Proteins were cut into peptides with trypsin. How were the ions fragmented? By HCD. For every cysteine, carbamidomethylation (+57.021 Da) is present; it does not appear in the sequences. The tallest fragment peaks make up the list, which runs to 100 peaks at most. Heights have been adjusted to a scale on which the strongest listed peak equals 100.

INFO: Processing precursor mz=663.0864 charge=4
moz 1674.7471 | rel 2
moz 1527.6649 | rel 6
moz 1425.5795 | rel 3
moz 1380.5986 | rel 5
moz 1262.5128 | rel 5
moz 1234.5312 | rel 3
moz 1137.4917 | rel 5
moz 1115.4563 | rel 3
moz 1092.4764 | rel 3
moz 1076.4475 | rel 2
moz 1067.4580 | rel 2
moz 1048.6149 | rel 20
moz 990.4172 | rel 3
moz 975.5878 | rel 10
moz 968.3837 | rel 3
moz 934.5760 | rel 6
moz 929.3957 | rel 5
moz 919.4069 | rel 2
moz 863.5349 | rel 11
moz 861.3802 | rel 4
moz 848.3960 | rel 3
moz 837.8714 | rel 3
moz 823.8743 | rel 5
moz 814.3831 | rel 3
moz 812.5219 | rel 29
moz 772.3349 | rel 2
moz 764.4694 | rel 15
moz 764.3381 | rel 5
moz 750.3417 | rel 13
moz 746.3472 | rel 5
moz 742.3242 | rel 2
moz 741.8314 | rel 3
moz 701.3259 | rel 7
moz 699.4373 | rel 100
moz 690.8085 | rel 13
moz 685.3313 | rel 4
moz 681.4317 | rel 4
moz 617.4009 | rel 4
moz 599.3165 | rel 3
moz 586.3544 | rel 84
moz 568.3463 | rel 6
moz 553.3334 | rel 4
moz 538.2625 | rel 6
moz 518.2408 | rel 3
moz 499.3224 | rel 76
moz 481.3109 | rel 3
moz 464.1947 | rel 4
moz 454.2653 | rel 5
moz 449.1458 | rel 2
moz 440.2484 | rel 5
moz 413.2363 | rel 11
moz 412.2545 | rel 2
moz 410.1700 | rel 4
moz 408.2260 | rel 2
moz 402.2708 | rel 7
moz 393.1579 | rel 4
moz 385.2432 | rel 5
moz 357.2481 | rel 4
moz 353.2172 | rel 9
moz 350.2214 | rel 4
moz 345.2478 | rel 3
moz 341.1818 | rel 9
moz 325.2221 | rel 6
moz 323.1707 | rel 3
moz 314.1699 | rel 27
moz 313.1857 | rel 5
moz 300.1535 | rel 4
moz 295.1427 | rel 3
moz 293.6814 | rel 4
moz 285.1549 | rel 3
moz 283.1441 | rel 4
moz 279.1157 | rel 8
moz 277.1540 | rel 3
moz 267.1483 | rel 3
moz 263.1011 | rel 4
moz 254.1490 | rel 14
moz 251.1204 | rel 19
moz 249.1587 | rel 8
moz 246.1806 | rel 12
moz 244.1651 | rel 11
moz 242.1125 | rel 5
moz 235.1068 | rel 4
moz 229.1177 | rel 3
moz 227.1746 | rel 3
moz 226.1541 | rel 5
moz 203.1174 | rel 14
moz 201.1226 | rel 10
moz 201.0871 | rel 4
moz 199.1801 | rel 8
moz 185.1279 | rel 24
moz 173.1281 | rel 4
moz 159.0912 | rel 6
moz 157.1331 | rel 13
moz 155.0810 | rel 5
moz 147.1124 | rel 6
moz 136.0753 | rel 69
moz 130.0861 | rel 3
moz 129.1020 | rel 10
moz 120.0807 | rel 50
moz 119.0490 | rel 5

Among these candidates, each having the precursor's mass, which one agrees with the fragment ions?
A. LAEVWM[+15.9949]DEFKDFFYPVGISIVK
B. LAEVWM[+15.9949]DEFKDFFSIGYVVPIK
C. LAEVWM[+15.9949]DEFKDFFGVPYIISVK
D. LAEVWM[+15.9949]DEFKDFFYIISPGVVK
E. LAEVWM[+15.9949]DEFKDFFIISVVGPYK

The answer is D, LAEVWM[+15.9949]DEFKDFFYIISPGVVK. In terms of matched b and y ions, the counts are 19 for A, 17 for B, 17 for C, 27 for D and 16 for E.

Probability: 0.99
Assignments: 120.0807 imm. F | 129.1020 y1-H2O | 130.0861 y1-NH3 | 136.0753 imm. Y | 147.1124 y1 | 155.0810 int. PG | 157.1331 a2 | 159.0912 imm. W | 173.1281 y3++ | 185.1279 b2 | 199.1801 int. II-CO | 201.0871 int. AE | 201.1226 int. IS | 227.1746 int. II | 229.1177 int. EV | 235.1068 int. DF-CO | 242.1125 int. SPG | 246.1806 y2 | 249.1587 int. YI-CO | 254.1490 int. PGV | 263.1011 int. DF | 267.1483 int. FF-CO | 277.1540 int. YI | 293.6814 y6++ | 295.1427 int. FF | 300.1535 int. AEV | 314.1699 b3 | 341.1818 int. SPGV | 345.2478 y3 | 350.2214 y7++ | 353.2172 int. PGVV | 385.2432 y4-NH3 | 402.2708 y4 | 410.1700 int. DFF | 413.2363 b4 | 449.1458 int. WM[+15.9949]D | 499.3224 y5 | 538.2625 int. FKDF | 568.3463 y6-H2O | 586.3544 y6 | 599.3165 b5 | 681.4317 y7-H2O | 690.8085 b11++ | 699.4373 y7 | 746.3472 b6 | 764.3381 b12++ | 812.5219 y8 | 837.8714 b13++ | 861.3802 b7 | 919.4069 b14++ | 975.5878 y9 | 990.4172 b8 | 1137.4917 b9 | 1380.5986 b11 | 1527.6649 b12 | 1674.7471 b13